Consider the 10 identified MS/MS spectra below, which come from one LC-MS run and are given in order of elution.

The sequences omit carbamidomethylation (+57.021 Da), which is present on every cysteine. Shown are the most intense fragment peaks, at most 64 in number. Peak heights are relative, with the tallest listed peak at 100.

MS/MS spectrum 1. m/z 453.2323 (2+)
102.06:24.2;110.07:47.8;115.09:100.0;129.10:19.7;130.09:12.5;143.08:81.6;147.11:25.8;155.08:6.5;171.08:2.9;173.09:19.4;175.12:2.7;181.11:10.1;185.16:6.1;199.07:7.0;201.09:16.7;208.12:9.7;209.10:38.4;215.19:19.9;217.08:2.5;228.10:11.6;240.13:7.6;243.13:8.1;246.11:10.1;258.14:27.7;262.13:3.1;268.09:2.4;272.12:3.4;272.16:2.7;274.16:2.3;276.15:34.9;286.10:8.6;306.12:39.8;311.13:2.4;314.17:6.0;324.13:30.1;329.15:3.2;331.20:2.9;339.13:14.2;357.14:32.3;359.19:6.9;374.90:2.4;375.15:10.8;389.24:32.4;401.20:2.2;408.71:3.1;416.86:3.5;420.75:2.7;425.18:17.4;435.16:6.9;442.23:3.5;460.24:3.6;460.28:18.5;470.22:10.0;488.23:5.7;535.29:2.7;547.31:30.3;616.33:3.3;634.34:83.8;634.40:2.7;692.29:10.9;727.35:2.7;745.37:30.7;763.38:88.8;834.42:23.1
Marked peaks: 147.11 is y1 | 276.15 is y2 | 389.24 is y3 | 460.28 is y4 | 547.31 is y5 | 274.16 is y5(2+) | 634.34 is y6 | 763.38 is y7 | 834.42 is y8 | 143.08 is b2 | 272.12 is b3 | 129.10 is y1-H2O | 130.09 is y1-NH3 | 258.14 is y2-H2O | 616.33 is y6-H2O | 745.37 is y7-H2O | 408.71 is y8-H2O(2+) | 115.09 is a2 | 173.09 is internal-AE-CO | 199.07 is internal-ES-H2O | 201.09 is internal-AE | 217.08 is internal-ES | 228.10 is internal-SSA-H2O | 243.13 is internal-LE | 246.11 is internal-SSA | 272.16 is internal-SAL | 314.17 is internal-ALE | 359.19 is internal-SSAL | 375.15 is internal-AESS | 401.20 is internal-SALE | 102.06 is Imm-E
Sequence: AAESSALEK - 99%
Intensity explained: 67%

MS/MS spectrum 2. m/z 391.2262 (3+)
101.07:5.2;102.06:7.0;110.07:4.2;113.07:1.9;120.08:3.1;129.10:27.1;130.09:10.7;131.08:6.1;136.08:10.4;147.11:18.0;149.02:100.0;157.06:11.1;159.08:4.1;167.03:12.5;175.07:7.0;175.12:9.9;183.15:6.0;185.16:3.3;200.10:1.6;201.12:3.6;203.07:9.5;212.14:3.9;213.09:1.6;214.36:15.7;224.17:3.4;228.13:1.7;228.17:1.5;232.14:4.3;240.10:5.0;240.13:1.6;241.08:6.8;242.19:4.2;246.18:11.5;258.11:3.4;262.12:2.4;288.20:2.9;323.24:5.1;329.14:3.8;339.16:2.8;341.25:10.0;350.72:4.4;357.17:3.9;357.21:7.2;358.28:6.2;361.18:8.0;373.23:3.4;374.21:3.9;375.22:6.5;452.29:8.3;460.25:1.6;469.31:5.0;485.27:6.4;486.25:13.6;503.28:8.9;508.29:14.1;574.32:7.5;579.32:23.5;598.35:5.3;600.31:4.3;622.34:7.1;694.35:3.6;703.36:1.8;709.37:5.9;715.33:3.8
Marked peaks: 147.11 is y1 | 246.18 is y2 | 375.22 is y3 | 503.28 is y4 | 574.32 is y5 | 703.36 is y6 | 242.19 is b2 | 341.25 is b3 | 469.31 is b4 | 598.35 is b5 | 129.10 is y1-H2O | 130.09 is y1-NH3 | 228.17 is y2-H2O | 357.21 is y3-H2O | 485.27 is y4-H2O | 486.25 is y4-NH3 | 224.17 is b2-H2O | 323.24 is b3-H2O | 452.29 is b4-NH3 | 329.14 is internal-QEA | 339.16 is internal-VQE-H2O | 357.17 is internal-VQE | 101.07 is Imm-Q | 102.06 is Imm-E
Sequence: KLVQEAQEVK - 99%
Intensity explained: 36%

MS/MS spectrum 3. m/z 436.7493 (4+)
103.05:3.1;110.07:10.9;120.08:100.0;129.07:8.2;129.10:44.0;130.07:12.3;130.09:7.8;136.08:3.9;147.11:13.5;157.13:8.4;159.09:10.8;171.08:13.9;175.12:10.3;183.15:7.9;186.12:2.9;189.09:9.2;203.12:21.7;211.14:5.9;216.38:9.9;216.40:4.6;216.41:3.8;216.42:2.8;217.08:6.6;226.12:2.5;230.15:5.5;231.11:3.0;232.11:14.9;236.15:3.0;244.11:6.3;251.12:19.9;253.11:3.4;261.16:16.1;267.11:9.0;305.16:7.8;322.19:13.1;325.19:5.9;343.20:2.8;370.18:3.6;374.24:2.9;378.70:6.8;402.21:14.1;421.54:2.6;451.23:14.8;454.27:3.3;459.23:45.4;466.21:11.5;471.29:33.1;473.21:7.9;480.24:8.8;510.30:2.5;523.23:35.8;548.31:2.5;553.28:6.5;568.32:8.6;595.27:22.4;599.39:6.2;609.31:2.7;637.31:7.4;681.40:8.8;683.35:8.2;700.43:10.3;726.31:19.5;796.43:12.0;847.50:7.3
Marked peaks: 147.11 is y1 | 261.16 is y2 | 374.24 is y3 | 471.29 is y4 | 236.15 is y4(2+) | 599.39 is y5 | 700.43 is y6 | 847.50 is y7 | 548.31 is y14(3+) | 217.08 is b2 | 129.10 is y1-H2O | 130.09 is y1-NH3 | 454.27 is y4-NH3 | 189.09 is a2 | 325.19 is internal-PIN | 473.21 is internal-DNSR | 120.08 is Imm-F
Sequence: TDNSRPLLFTKPINK - 98%
Intensity explained: 37%

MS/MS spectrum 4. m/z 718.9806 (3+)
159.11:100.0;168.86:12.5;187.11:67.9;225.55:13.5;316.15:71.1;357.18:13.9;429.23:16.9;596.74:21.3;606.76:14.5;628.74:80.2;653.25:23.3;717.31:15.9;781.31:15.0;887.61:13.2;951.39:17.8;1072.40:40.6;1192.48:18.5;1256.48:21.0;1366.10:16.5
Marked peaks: 653.25 is y5 | 781.31 is y6 | 1072.40 is y9 | 1256.48 is y11 | 628.74 is y11(2+) | 187.11 is b2 | 316.15 is b3 | 429.23 is b4 | 717.31 is y6-CH4SO | 951.39 is y8-CH4SO | 1192.48 is y11-CH4SO | 596.74 is y11-CH4SO(2+) | 159.11 is a2 | 357.18 is internal-IQD
Sequence: SVEIQDINPSGSM[+15.9949]QDSM[+15.9949]ER - 90%
Intensity explained: 88%

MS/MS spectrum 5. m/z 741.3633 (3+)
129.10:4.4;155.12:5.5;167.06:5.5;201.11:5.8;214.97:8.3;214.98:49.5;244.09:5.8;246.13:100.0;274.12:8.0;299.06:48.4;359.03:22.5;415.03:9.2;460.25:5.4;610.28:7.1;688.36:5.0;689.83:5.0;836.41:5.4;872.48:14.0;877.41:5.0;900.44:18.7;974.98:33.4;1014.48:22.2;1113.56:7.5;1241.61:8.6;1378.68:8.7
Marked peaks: 460.25 is y4 | 688.36 is y6 | 900.44 is y8 | 1014.48 is y9 | 1113.56 is y10 | 1241.61 is y11 | 1378.68 is y12 | 689.83 is y12(2+) | 974.98 is y17(2+) | 274.12 is b2 | 246.13 is a2
Sequence: CIPVCTIHQVNPDEVTSPR - 90%
Intensity explained: 53%

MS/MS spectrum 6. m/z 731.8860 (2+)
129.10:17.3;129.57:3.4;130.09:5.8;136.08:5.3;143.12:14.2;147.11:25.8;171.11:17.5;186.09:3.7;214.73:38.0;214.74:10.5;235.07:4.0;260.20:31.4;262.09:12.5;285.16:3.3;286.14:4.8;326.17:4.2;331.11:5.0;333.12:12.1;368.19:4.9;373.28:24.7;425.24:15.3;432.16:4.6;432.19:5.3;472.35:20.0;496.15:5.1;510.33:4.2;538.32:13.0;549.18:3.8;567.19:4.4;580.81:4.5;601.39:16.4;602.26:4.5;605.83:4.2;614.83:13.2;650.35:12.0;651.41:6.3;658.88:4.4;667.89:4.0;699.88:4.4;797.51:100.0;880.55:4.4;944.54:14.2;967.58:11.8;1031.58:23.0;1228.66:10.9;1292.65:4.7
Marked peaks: 147.11 is y1 | 260.20 is y2 | 373.28 is y3 | 472.35 is y4 | 601.39 is y5 | 797.51 is y7 | 944.54 is y8 | 1031.58 is y9 | 1292.65 is y12 | 171.11 is b2 | 285.16 is b4 | 432.19 is b5 | 129.10 is y1-H2O | 130.09 is y1-NH3 | 880.55 is y8-CH4SO | 967.58 is y9-CH4SO | 580.81 is y10-H2O(2+) | 1228.66 is y12-CH4SO | 368.19 is b5-CH4SO | 602.26 is b7-CH4SO | 143.12 is a2 | 699.88 is precursor-CH4SO(2+) | 186.09 is internal-AGG | 235.07 is internal-M[+15.9949]S | 262.09 is internal-GGM[+15.9949] | 326.17 is internal-PVE | 333.12 is internal-AGGM[+15.9949] | 425.24 is internal-PVEV | 538.32 is internal-PVEVI | 651.41 is internal-PVEVIL
Sequence: VAGGM[+15.9949]SM[+15.9949]PVEVILK - 99%
Intensity explained: 78%

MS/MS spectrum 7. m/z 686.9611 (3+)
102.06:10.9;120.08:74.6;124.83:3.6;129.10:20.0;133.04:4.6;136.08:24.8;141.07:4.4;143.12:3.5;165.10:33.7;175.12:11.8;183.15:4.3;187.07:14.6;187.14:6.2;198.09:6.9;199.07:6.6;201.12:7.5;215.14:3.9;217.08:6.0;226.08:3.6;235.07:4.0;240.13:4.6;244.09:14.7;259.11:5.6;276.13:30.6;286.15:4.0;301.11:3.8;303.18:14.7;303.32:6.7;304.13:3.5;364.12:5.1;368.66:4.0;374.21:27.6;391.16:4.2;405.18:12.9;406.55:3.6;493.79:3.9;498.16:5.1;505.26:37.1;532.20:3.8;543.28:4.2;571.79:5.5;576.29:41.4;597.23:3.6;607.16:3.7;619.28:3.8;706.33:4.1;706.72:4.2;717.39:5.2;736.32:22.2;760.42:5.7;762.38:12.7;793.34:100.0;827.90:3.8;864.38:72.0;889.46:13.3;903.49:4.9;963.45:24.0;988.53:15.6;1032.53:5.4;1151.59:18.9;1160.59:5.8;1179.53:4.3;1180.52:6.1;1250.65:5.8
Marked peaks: 175.12 is y1 | 303.18 is y3 | 374.21 is y4 | 505.26 is y5 | 576.29 is y6 | 736.32 is y7 | 368.66 is y7(2+) | 793.34 is y8 | 864.38 is y9 | 963.45 is y10 | 1179.53 is y12 | 187.07 is b2 | 301.11 is b3 | 286.15 is y3-NH3 | 199.07 is internal-SE-H2O | 217.08 is internal-SE | 226.08 is internal-EN-H2O | 235.07 is internal-M[+15.9949]S | 244.09 is internal-EN | 304.13 is internal-GVM[+15.9949] | 364.12 is internal-M[+15.9949]SE | 391.16 is internal-NEF | 102.06 is Imm-E | 120.08 is Imm-F | 133.04 is Imm-C(cam)
Sequence: GENEFGVM[+15.9949]SEVAGCAMAGAR - 99%
Intensity explained: 61%
Another precursor seems to contribute: TIQESVASELAAR, charge 2, m/z 687.86; its peaks: 215.14 is b2 | 717.39 is y7 | 903.49 is y9 | 1032.53 is y10 | 1160.59 is y11

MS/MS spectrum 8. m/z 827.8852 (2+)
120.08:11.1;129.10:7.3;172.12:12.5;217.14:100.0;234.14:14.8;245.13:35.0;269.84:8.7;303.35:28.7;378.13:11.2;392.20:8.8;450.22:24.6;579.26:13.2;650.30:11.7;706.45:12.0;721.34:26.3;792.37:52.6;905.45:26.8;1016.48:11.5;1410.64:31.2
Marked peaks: 234.14 is y2 | 450.22 is y4 | 579.26 is y5 | 650.30 is y6 | 721.34 is y7 | 792.37 is y8 | 905.45 is y9 | 1410.64 is y13 | 245.13 is b2 | 392.20 is b3 | 129.10 is y1-H2O | 1016.48 is y10-NH3 | 217.14 is a2 | 378.13 is internal-FDD | 120.08 is Imm-F
Sequence: MIFDDQLAAAESESK - 99%
Intensity explained: 86%

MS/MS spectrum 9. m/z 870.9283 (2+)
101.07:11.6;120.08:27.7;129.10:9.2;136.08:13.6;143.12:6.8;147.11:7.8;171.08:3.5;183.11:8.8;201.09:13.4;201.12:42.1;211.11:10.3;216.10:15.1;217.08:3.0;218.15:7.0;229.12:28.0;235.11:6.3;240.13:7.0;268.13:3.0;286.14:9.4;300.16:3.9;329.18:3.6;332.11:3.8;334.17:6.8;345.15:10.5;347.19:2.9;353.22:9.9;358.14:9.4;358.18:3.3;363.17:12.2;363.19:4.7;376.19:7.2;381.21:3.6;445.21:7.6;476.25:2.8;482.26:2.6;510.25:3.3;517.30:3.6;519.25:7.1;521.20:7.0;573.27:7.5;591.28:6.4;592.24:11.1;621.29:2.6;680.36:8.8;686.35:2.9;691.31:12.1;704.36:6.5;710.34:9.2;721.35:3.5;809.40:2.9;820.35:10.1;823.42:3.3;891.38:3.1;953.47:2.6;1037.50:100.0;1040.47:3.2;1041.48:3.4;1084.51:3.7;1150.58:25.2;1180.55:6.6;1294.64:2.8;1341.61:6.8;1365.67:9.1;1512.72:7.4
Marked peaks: 147.11 is y1 | 218.15 is y2 | 347.19 is y3 | 517.30 is y5 | 680.36 is y6 | 809.40 is y7 | 1037.50 is y9 | 519.25 is y9(2+) | 1150.58 is y10 | 1365.67 is y12 | 229.12 is b2 | 376.19 is b3 | 591.28 is b5 | 704.36 is b6 | 129.10 is y1-H2O | 329.18 is y3-H2O | 211.11 is b2-H2O | 358.18 is b3-H2O | 445.21 is b4-H2O | 686.35 is b6-H2O | 201.12 is a2 | 201.09 is internal-EA | 216.10 is internal-SQ | 235.11 is internal-FS | 300.16 is internal-AVE | 334.17 is internal-VFS | 345.15 is internal-FSQ-H2O | 358.14 is internal-PME | 363.17 is internal-FSQ | 476.25 is internal-FSQL | 521.20 is internal-PMEY | 592.24 is internal-PMEYA | 691.31 is internal-PMEYAV | 101.07 is Imm-Q | 120.08 is Imm-F | 136.08 is Imm-Y
Sequence: EVFSQLPMEYAVEAK - 99%
Intensity explained: 76%

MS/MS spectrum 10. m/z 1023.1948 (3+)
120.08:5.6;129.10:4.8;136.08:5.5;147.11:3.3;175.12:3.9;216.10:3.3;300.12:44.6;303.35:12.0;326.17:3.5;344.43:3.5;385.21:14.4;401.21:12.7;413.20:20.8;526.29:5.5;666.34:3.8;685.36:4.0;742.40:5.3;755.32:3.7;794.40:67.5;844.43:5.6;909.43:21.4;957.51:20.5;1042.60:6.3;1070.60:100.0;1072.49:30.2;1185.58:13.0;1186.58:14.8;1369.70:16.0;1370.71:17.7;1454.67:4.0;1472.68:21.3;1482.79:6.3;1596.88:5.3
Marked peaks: 147.11 is y1 | 794.40 is y7 | 909.43 is y8 | 1072.49 is y9 | 1185.58 is y10 | 1472.68 is y13 | 844.43 is b7 | 957.51 is b8 | 1070.60 is b9 | 1369.70 is b12 | 685.36 is b12(2+) | 1482.79 is b13 | 129.10 is y1-H2O | 1454.67 is y13-H2O | 120.08 is b2-NH3(2+) | 1042.60 is a9 | 216.10 is internal-TN | 300.12 is internal-PSD | 326.17 is internal-PDL | 413.20 is internal-LPSD | 526.29 is internal-PSDII | 136.08 is Imm-Y | 1186.58 is y10 M+1 | 1370.71 is b12 M+1
Sequence: RVQFTPDLLPSDIIGTEIYDPSTNTFK - 90%
Intensity explained: 87%

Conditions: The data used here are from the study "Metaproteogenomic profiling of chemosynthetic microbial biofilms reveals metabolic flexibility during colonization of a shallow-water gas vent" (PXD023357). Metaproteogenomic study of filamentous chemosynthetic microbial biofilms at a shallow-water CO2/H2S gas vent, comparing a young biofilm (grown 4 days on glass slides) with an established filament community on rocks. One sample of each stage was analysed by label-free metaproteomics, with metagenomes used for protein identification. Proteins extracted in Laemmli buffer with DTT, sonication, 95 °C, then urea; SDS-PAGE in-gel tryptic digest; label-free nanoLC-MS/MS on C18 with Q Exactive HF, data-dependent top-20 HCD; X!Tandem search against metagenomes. Recorded for this sample: organism: microbial mat metagenome (Epsilon- and Gammaproteobacteria); material: filamentous microbial biofilm; setting: shallow-water marine gas vent, about 3 m depth; extract: total protein, Laemmli buffer and urea, in-gel trypsin digest; method: label-free nanoLC-MS/MS, C18, Q Exactive HF, data-dependent acquisition. Cleavage enzyme: trypsin.